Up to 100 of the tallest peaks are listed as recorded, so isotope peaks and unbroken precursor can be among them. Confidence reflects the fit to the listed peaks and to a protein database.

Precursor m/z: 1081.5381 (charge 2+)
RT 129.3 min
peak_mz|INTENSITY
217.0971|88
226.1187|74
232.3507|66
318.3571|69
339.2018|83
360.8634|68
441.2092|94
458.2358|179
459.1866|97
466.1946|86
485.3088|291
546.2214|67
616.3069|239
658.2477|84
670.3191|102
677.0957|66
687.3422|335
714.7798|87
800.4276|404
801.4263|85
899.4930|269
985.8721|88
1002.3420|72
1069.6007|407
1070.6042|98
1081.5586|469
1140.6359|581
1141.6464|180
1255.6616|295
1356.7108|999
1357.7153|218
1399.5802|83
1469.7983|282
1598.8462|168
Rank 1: FSAGSNEITDAGLVIAGTGPER, probability 99%
Modified residues: none
Share of listed intensity explained: 73%
Cleavages seen: 11 of 21
Protein's organism: Chlorobaculum tepidum
Stretches of unproven order: F1-N6, G12-L13, G17-T18, G19-R22
Assignments:
mz,ion
217.0971,b2-18
441.2092,y4-17
458.2358,y4
616.3069,y6
670.3191,y7-17
687.3422,y7
800.4276,y8
801.4263,y8 13C
899.4930,y9
1069.6007,y11
1070.6042,y11 13C
1140.6359,y12
1141.6464,y12 13C
1255.6616,y13
1356.7108,y14
1357.7153,y14 13C
1469.7983,y15
1598.8462,y16

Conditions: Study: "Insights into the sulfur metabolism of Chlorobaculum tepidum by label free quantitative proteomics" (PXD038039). Organism of origin: Chlorobaculum tepidum TLS. Conditions of this sample: material: whole cell lysate; time: 20 hours post incubation. Enzyme: trypsin. Fragmentation was done with HCD.